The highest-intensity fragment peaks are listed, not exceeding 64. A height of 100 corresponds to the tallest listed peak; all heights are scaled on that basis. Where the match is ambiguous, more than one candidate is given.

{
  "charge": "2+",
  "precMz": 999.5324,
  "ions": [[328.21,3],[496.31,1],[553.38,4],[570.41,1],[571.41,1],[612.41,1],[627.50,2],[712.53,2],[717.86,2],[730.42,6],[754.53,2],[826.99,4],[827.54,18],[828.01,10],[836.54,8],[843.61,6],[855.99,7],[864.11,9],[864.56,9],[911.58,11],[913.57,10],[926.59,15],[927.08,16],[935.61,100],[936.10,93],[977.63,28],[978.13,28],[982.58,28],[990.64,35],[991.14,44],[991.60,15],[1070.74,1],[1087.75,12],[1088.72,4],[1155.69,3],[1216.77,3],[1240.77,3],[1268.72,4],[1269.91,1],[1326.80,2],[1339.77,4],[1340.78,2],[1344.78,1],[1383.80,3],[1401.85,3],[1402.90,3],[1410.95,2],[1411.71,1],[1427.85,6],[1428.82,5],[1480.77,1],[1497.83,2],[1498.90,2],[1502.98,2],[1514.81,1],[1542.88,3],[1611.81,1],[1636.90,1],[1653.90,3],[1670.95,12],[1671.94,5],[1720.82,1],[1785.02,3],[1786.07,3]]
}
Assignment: GRNPATGQEIMIAASRTPK
Confidence: high
PTMs: none
Chemical formula: C83H144N28O27S
Theoretical neutral mass: 1997.0476 Da
Precursor error: +1.3 ppm
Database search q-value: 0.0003
Taxon: Acidithiobacillus caldus
Peak assignments: 990.64 (p-H2O 2+), 926.59 (b(18) 2+), 1670.95 (y(16)), 1087.75 (y(10)), 911.58 (b(9)), 730.42 (y(7)), 843.61 (y(8)), 1671.94 (y(16) M+1), 1268.72 (b(12)), 1088.72 (y(10) M+1), 826.99 (y(16)-H2O 2+), 1339.77 (b(13)), 1155.69 (b(11)), 1240.77 (a(12)), 1401.85 (y(13)), 1785.02 (y(17)), 1216.77 (y(11)), 1786.07 (y(17) M+1), 1653.90 (b(16)), 1383.80 (y(13)-H2O), 1402.90 (y(13) M+1), 1410.95 (b(14)), 1340.78 (b(13) M+1), 1326.80 (y(12)-H2O), 1497.83 (b(15)), 1498.90 (b(15) M+1), 712.53 (y(7)-H2O), 496.31 (b(5)), 1269.91 (b(12) M+1), 1636.90 (b(16)-NH3), 1480.77 (b(15)-NH3)

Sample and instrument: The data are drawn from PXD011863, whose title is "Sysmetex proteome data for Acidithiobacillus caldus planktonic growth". Derived from Acidithiobacillus caldus. The sample: material: planktonic cells. Proteins were subjected to digestion with trypsin. Source instrument: LTQ Orbitrap Elite. MS2 resolution: low (0.5 m/z tolerance).